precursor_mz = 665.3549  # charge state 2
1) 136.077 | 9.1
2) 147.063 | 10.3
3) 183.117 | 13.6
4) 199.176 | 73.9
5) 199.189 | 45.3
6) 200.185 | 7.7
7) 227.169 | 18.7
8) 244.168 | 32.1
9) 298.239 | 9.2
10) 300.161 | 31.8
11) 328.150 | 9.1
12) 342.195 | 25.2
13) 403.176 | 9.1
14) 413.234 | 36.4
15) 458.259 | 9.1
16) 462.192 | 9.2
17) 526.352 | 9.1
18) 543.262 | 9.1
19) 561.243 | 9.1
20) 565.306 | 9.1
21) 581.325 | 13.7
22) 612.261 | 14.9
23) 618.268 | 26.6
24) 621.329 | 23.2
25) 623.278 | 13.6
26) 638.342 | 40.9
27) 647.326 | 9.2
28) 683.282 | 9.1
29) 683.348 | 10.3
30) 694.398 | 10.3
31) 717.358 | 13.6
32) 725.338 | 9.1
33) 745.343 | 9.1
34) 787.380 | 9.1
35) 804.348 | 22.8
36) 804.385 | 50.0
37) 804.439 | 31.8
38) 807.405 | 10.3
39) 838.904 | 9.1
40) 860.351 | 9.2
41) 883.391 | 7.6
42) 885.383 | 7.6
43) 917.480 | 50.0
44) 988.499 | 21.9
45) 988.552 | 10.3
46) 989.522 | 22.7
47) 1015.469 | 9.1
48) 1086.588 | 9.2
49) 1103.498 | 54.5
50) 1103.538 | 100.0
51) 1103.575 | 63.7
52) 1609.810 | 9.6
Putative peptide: LIDALSVC[Carbamidomethyl]DVPK
Reliability: 99%
PTMs: carbamidomethylation on C8
Elemental formula: C58H100N14O19S
Monoisotopic mass: 1328.7010 Da
Intensity explained: 45%
Order not fixed by the main ion series: D9-V10, P11-K12
Fragment matches: y2+ (244.17) | y4+ (458.26) | y5+ (618.27) | y6+ (717.36) | y7+ (804.39) | y8+ (917.48) | y9+ (988.50) | y10+ (1103.54) | b2+ (227.17) | b3+ (342.20) | b4+ (413.23) | b10+ (1086.59) | y7-NH3+ (787.38) | y10-H2O++ (543.26) | b7-H2O+ (694.40) | a2+ (199.18)

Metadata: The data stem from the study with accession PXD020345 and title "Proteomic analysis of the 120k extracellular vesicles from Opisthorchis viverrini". Taxonomy: Opisthorchis viverrini. Recorded for this sample: material: 120k extracellular vesicles from adult worm excretory/secretory products; medium: RPMI 1640 with 1% glucose; extract: intravesicular cargo proteins (sonication release); fraction: gel slice 3. The digesting enzyme was trypsin. Instrument of acquisition: TripleTOF 6600.